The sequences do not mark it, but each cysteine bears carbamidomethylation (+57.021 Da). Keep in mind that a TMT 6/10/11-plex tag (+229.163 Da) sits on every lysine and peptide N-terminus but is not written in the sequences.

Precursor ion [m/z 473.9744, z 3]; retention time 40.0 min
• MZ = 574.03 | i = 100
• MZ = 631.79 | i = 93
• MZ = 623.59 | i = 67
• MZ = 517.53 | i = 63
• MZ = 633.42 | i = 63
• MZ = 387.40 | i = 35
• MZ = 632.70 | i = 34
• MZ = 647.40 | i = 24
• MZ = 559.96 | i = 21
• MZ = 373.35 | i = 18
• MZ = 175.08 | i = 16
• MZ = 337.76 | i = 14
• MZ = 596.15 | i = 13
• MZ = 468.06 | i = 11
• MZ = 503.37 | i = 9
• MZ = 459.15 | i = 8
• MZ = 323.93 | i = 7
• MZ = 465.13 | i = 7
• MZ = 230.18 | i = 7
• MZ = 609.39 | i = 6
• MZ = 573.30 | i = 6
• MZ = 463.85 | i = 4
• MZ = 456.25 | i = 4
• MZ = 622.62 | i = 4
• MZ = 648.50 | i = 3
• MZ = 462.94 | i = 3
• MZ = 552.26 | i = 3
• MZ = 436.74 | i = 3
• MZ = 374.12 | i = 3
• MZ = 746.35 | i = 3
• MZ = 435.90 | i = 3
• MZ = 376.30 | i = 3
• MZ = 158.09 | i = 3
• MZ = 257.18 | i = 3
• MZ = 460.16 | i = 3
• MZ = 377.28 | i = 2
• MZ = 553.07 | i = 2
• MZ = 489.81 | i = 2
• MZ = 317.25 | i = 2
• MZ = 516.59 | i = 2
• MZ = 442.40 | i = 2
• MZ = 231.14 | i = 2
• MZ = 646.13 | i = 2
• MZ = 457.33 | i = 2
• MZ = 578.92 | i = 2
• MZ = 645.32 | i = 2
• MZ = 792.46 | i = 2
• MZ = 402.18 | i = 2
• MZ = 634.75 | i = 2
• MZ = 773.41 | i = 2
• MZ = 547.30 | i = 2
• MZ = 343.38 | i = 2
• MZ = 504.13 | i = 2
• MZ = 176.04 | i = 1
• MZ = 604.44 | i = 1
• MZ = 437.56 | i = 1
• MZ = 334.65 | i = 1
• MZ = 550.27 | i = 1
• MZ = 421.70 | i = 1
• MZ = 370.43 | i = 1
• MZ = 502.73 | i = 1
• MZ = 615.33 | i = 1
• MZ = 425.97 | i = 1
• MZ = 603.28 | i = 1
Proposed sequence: SKVPYIVR
Probability: 99%
Lower-ranked matches: -
PTMs: only the fixed ones
Formula: C61[13C]8H116N14[15N]2O15
Mass error: -0.1 ppm
Intensity explained: 48%
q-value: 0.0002
Order taken from the database: S1-K2
Fragment matches: y1-NH3 = 158.09; y1 = 175.08; y2-NH3 = 257.18; b2++ = 337.76; y3 = 387.40; b4++ = 435.90; precursor-H2O+++ = 468.06; b5++ = 517.53; b6++ = 574.03; b7++ = 623.59; y5 = 647.40; y5 M+1 = 648.50; y6 = 746.35

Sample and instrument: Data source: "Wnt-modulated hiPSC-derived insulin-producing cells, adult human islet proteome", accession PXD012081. Species sampled: Homo sapiens. Conditions of this sample: run type: fraction series; material: hiPSC-derived pancreatic endocrine cells and adult pancreatic islets (mixed in TMT pool); extract: basic pH reversed-phase peptide fraction. Digestion of the proteins employed trypsin. MS instrument: Orbitrap Fusion | fragmentation: CID. The fragment scans are low resolution (about ±0.5 m/z).